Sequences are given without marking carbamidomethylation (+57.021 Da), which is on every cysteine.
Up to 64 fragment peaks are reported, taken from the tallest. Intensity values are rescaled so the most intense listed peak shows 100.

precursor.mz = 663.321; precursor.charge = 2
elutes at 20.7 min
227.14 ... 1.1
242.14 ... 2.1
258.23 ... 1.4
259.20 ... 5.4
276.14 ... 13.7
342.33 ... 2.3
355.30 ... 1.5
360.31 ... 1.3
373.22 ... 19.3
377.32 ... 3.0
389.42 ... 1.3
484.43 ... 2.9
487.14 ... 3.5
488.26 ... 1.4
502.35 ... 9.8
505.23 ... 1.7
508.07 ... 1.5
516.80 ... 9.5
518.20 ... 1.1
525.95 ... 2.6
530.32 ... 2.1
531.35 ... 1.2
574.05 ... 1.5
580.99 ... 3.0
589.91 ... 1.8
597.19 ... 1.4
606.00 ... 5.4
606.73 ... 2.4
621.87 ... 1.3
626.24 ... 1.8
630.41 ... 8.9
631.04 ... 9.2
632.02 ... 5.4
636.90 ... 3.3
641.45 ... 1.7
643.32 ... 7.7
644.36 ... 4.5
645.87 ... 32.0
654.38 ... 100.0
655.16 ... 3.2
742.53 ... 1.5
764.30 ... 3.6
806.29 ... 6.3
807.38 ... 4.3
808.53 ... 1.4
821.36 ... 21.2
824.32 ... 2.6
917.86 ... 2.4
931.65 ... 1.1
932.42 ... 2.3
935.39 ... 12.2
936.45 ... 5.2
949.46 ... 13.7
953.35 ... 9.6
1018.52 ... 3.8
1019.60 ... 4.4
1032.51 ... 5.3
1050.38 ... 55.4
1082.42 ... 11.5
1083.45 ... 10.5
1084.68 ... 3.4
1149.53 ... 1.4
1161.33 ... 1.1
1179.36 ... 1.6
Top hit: FQTQGVYEPEK
Estimated confidence: secure, 99%
PTMs: none | Chemical formula: C60H88N14O20 | Bonds covered: 5 of 10 | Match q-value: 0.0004 | Organism: Acetobacterium wieringae | Measured neutral mass: 1324.627 Da | Cleavage: one end was not made by the enzyme | Stretches of unproven order: F1-T3, V6-Y7, P9-K11
Fragment ions:
mz,ion
373.22,y3
502.35,y4
764.30,y6
821.36,y7
949.46,y8
377.32,b3
824.32,b7
953.35,b8
932.42,y8-NH3
516.80,y9-H2O(2+)
487.14,b4-H2O
643.32,b6-H2O
806.29,b7-H2O
935.39,b8-H2O
276.14,b2 or y2
1050.38,y9 or b9
654.38,prec-H2O(2+)

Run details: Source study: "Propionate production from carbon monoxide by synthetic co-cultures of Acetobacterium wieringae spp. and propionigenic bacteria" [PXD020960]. Organisms in this study: Acetobacterium wieringae and Anaerotignum neopropionicum DSM 3847. Sample details: strain: Acetobacterium wieringae strain JM + Anaerotignum neopropionicum DSM 3847; material: cell pellet; treatment: carbon monoxide with 20 mM acetate; medium: basal medium with 1 mM formate, 0.1 g/L yeast extract, 20 mM acetate, CO/N2/CO2 (50:30:20) headspace; time: day 15; extract: SDS lysate, in-gel trypsin digest; fraction: gel slice 3. enzyme=trypsin. Spectra were recorded on LTQ Orbitrap using CID fragmentation. Fragment m/z values are accurate only to about 0.5.